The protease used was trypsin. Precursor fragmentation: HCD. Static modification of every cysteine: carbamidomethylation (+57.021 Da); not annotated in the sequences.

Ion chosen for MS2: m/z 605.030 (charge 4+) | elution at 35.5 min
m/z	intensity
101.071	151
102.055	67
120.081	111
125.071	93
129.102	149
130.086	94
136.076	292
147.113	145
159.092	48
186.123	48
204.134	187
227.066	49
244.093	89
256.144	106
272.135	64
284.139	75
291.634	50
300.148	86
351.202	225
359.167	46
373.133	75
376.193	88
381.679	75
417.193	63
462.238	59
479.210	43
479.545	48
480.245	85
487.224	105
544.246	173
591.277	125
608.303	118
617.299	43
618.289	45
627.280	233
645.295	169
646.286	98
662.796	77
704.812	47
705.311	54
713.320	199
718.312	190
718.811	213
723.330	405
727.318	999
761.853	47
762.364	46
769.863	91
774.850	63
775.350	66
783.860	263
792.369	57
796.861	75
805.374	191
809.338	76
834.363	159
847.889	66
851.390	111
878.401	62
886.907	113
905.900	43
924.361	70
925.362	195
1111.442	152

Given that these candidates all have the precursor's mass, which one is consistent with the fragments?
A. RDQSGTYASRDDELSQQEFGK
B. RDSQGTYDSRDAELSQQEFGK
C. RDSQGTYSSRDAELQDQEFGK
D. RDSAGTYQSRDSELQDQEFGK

It is C, RDSQGTYSSRDAELQDQEFGK. Looking at matched b and y ions, we get 12 for A, 12 for B, 20 for C and 15 for D.

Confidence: secure, 99%
Matched peaks: 101.071 -> immonium Q; 102.055 -> immonium E; 120.081 -> immonium F; 129.102 -> y1-H2O; 130.086 -> y1-NH3; 136.076 -> immonium Y; 147.113 -> y1; 186.123 -> y2-H2O; 204.134 -> y2; 244.093 -> QD internal; 272.135 -> b2; 351.202 -> y3; 359.167 -> b3; 373.133 -> DQE internal; 417.193 -> y7-H2O++; 462.238 -> y4-H2O; 480.245 -> y4; 487.224 -> b4; 544.246 -> b5; 591.277 -> y5-NH3; 608.303 -> y5; 617.299 -> a6; 627.280 -> b11++; 645.295 -> b6; 662.796 -> b12++; 718.312 -> b13-H2O++; 718.811 -> b13-NH3++; 723.330 -> y6; 727.318 -> b13++; 761.853 -> y13++; 774.850 -> b14-H2O++; 775.350 -> b14-NH3++; 783.860 -> b14++; 796.861 -> y14-NH3++; 805.374 -> y14++; 834.363 -> y7-NH3; 847.889 -> b15++; 851.390 -> y7; 878.401 -> y15-NH3++; 886.907 -> y15++